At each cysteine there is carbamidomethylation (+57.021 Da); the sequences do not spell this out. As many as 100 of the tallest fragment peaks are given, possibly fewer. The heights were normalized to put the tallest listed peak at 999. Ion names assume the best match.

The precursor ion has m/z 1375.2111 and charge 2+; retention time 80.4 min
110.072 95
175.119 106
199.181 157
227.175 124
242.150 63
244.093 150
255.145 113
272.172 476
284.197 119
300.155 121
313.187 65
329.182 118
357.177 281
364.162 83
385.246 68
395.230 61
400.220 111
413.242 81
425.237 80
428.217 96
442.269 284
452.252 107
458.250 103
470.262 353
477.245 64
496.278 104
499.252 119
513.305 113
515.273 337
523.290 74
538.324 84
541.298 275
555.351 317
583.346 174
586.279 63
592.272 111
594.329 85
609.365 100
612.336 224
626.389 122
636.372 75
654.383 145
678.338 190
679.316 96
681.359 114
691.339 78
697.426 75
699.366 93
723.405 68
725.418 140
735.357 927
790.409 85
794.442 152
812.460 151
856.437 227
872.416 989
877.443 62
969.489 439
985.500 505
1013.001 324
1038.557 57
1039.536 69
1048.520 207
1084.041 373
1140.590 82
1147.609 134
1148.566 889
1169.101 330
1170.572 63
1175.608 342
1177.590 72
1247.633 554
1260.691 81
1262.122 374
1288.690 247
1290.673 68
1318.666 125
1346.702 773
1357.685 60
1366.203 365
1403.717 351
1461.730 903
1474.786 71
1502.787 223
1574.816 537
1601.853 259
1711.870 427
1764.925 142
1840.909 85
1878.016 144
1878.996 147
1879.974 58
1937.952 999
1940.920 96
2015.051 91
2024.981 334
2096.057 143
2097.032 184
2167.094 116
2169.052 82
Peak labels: 110.072 = imm. H; 175.119 = y(1); 199.181 = a(2); 227.175 = b(2); 242.150 = int. GIA; 244.093 = int. GEG; 255.145 = y(2)-NH3; 272.172 = y(2); 284.197 = b(3); 300.155 = int. LGE; 313.187 = int. GIAA; 357.177 = int. LGEG; 364.162 = int. PEH; 385.246 = a(4); 395.230 = b(4)-H2O; 413.242 = b(4); 442.269 = a(5); 452.252 = b(5)-H2O; 458.250 = y(3); 470.262 = b(5); 477.245 = int. PEHI; 515.273 = y(4); 555.351 = a(6); 583.346 = b(6); 592.272 = int. PEHID; 626.389 = a(7); 636.372 = b(7)-H2O; 654.383 = b(7); 678.338 = y(5); 691.339 = int. PEHIDV; 697.426 = a(8); 725.418 = b(8); 735.357 = y(6); 794.442 = b(9)-H2O; 812.460 = b(9); 856.437 = y(14)^2; 872.416 = y(7); 969.489 = y(16)^2; 985.500 = y(8); 1013.001 = y(17)^2; 1038.557 = b(11); 1048.520 = y(18)^2; 1084.041 = y(19)^2; 1140.590 = y(20)^2; 1147.609 = a(12); 1148.566 = y(9); 1169.101 = y(21)^2; 1175.608 = b(12); 1247.633 = y(10); 1260.691 = a(13); 1262.122 = y(23)^2; 1288.690 = b(13); 1318.666 = y(24)^2; 1346.702 = y(11); 1366.203 = p-H2O^2; 1403.717 = b(14); 1461.730 = y(12); 1474.786 = a(15); 1502.787 = b(15); 1574.816 = y(13); 1601.853 = b(16); 1711.870 = y(14); 1764.925 = b(17); 1840.909 = y(15); 1878.016 = b(18); 1937.952 = y(16); 2015.051 = b(19); 2024.981 = y(17); 2167.094 = y(19)
Sequence: ILGEGIAASPEHIDVVYLHGYGWPR
ID confidence: 99%
Precursor mass error: +1.9 ppm
Bonds covered: 24 of 24
Protein's organism: Homo sapiens
Neutral mass: 2748.408 Da

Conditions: The sample is from Homo sapiens. Recorded for this sample: material: liver tissue; method: LC-MS/MS, Q Exactive HF. The digest was prepared with trypsin. Fragmentation technique: HCD.